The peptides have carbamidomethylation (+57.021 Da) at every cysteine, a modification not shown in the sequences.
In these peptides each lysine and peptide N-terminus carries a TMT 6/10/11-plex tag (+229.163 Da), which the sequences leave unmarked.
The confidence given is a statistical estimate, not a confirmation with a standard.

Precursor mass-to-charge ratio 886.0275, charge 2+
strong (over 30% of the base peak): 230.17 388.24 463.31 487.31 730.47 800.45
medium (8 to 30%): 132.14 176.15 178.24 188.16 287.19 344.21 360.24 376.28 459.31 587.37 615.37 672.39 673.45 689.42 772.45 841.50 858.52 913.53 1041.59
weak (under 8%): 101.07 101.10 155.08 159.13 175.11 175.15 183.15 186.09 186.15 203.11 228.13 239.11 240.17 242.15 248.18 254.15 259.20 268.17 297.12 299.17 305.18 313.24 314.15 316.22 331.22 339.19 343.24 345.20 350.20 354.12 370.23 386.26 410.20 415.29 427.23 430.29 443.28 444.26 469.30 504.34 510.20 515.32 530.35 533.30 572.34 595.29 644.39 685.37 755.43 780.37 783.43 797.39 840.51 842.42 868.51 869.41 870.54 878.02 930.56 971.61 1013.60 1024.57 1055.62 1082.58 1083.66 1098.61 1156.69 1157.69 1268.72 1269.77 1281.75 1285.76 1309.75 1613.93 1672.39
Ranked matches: {"GTVQGQLQGPISK": "firm, 99%"}
Chemical formula: C72[13C]8H137N19[15N]2O23
Theoretical neutral mass: 1770.0405 Da
Precursor error: -0.0 ppm
Intensity explained: 70%
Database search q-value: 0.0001
Source protein: Acylphosphatase-1 (ACYP1, P07311)
Position in protein: 46-58
Order taken from the database: P10-I11
Peak identities: [(186.09, "int. QG"), (228.13, "int. VQ"), (230.17, "tag ion"), (242.15, "int. QL"), (259.20, "a1"), (268.17, "int. GPI"), (287.19, "b1"), (299.17, "int. GQL"), (314.15, "int. QGQ"), (360.24, "a2"), (370.23, "b2-H2O"), (376.28, "y1"), (388.24, "b2"), (427.23, "int. QGQL"), (459.31, "a3"), (463.31, "y2"), (469.30, "b3-H2O"), (487.31, "b3"), (587.37, "a4"), (615.37, "b4"), (644.39, "a5"), (672.39, "b5"), (673.45, "y4"), (730.47, "y5"), (772.45, "a6"), (783.43, "b6-NH3"), (800.45, "b6"), (840.51, "y6-H2O"), (841.50, "y6-NH3"), (858.52, "y6"), (913.53, "b7"), (971.61, "y7"), (1013.60, "a8"), (1041.59, "b8"), (1098.61, "b9"), (1156.69, "y9")]

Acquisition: The sample derives from Homo sapiens. Sample details: material: secretome (cell culture supernatant). Enzyme: trypsin. Instrument = Q Exactive.